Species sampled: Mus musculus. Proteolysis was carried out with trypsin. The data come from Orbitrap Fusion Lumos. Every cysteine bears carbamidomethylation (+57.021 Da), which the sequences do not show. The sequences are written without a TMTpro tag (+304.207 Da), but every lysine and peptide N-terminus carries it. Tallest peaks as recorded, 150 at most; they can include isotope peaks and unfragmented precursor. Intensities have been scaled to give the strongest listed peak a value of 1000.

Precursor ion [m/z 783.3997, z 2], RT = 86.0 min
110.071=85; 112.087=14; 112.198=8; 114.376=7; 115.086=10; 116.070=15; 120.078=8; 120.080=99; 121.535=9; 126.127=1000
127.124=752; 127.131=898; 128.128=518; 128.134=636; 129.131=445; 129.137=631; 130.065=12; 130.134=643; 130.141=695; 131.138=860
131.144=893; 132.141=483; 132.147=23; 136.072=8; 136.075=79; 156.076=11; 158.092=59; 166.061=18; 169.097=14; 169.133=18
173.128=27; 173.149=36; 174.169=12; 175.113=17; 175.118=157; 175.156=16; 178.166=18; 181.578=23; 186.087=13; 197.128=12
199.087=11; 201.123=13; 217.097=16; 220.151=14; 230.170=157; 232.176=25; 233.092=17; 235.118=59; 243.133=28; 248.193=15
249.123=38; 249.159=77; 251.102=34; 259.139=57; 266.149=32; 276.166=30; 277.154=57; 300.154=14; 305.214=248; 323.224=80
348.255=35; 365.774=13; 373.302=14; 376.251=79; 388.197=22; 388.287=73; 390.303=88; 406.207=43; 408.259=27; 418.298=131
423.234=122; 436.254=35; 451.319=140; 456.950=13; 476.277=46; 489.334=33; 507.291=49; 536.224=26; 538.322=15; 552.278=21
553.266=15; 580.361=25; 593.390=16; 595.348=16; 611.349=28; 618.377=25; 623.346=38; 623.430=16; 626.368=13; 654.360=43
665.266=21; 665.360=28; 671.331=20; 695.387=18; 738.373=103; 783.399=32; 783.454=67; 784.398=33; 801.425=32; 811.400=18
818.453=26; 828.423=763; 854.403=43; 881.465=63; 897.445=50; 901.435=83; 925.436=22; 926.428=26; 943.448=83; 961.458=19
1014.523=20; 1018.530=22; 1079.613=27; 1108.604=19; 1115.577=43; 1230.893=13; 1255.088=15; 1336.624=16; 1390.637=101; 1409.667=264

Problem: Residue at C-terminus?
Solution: Arginine, i.e. R.

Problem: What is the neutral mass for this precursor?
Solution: That works out to 1564.785 Da: (m/z − 1.00728) × 2.

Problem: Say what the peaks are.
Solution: 126.127 reporter ion | 127.131 reporter ion | 131.144 reporter ion | 131.138 reporter ion | 828.423 y6 | 127.124 reporter ion | 130.141 reporter ion | 130.134 reporter ion | 128.134 reporter ion | 129.137 reporter ion | 128.128 reporter ion | 132.141 reporter ion | 129.131 reporter ion | 305.214 tag ion | 175.118 y1 | 423.234 y3 | 738.373 b4 | 120.080 Imm-F | 901.435 b5 | 943.448 y7 | 136.075 Imm-Y | 158.092 y1-17 | 259.139 y2-17 | 476.277 b2 | 406.207 y3-17 | 623.346 b3 | 783.399 p^2 | 276.166 y2 | 665.360 y5 | 926.428 y7-17 | 132.147 reporter ion | 925.436 y7-18 | 552.278 y4 | 1014.523 b6 | 811.400 y6-17 | 595.348 a3 | 553.266 int. YIEF | 112.087 Imm-R-17

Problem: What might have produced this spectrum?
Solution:
- GNFN[Deamidated]YIEFTR (firm, 99%)

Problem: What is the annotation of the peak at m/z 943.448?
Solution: The ion observed at m/z 943.448 is y7. It represents the last 7 residues (NYIEFTR), charge 1+.

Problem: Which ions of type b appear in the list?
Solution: b2, b3, b4, b5 and b6.

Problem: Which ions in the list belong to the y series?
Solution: y1, y2, y3, y4, y5, y6 and y7.

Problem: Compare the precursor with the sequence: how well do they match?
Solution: Computed m/z 783.3996, giving +0.1 ppm error.